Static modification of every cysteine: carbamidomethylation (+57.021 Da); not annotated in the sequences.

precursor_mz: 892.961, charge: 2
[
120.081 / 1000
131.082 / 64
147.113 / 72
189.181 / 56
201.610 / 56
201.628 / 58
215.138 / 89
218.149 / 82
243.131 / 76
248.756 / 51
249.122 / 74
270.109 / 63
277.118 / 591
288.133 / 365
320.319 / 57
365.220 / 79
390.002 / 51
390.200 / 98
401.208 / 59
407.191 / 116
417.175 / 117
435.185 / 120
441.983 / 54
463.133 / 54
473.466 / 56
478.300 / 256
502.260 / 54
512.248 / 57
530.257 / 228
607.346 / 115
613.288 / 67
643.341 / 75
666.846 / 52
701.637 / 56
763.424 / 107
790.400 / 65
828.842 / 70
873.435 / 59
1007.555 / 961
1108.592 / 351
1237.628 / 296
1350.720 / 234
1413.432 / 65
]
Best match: GTFELETPFGVELFAK
ID confidence: almost certain, 99%
Modified residues: none | Molecular formula: C85H125N17O25 | Explained intensity: 84% | Bond coverage: 10 of 15 | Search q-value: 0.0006 | Species: Dictyostelium discoideum | Measured neutral mass: 1783.907 Da | Stretches of unproven order: G1-E4, P8-F9, G10-V11
What each peak is:
| m/z | ion |
|---|---|
| 120.081 | Imm-F |
| 1007.555 | y9 |
| 277.118 | int. FE |
| 288.133 | b3-H2O |
| 1108.592 | y10 |
| 1237.628 | y11 |
| 478.300 | y4 |
| 1350.720 | y12 |
| 530.257 | b5-H2O |
| 435.185 | b4 |
| 417.175 | b4-H2O |
| 407.191 | a4 |
| 607.346 | y5 |
| 763.424 | y7 |
| 390.200 | int. FEL |
| 215.138 | int. EL-CO |
| 218.149 | y2 |
| 365.220 | y3 |
| 243.131 | int. EL |
| 643.341 | int. PFGVEL |
| 249.122 | int. TF |
| 147.113 | y1 |
| 131.082 | a2 |
| 666.846 | y12-H2O^2+ |

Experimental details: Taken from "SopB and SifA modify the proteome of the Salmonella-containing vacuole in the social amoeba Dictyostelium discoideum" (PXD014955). The study covers Dictyostelium discoideum and Salmonella enterica subsp. enterica serovar Typhimurium str. 14028S. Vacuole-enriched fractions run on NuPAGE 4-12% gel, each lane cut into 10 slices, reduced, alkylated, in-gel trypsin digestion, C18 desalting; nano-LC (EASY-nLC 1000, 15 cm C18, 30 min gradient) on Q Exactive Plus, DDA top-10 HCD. Recorded for this sample: fraction: gel slice 2. Peptides were generated by digestion with trypsin. The peptide ions were fragmented by HCD.